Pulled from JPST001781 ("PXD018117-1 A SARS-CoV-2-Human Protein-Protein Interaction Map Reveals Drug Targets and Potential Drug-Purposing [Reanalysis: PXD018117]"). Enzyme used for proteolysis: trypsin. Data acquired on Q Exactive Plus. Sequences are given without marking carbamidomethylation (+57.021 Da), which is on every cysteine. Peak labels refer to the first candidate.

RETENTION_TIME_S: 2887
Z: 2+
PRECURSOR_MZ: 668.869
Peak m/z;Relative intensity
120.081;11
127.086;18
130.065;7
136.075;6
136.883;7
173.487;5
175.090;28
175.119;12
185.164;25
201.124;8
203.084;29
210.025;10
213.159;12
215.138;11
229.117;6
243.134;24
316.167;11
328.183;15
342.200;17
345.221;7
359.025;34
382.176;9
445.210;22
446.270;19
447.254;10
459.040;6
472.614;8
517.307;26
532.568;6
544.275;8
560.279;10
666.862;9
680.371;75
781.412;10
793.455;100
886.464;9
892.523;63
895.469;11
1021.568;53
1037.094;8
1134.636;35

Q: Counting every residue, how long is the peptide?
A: A total of 12 residues.

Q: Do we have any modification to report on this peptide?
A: No, nothing to report.

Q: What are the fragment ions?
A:
136.075: Imm-Y
175.090: a2
175.119: y1
185.164: internal VL-CO
201.124: internal EV-CO
203.084: b2
213.159: internal VL
215.138: internal LE-CO
229.117: internal EV
243.134: internal LE
316.167: b3
342.200: internal LEV
345.221: y3
445.210: b4
446.270: y4
517.307: y5
544.275: b5
680.371: y6
793.455: y7
892.523: y8
1021.568: y9
1134.636: y10

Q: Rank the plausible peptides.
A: AMLEVLYATGLR (prob. 0.99)

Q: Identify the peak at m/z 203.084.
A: The peak at m/z 203.084 is b2: the first 2 residues (AM), charge 1+.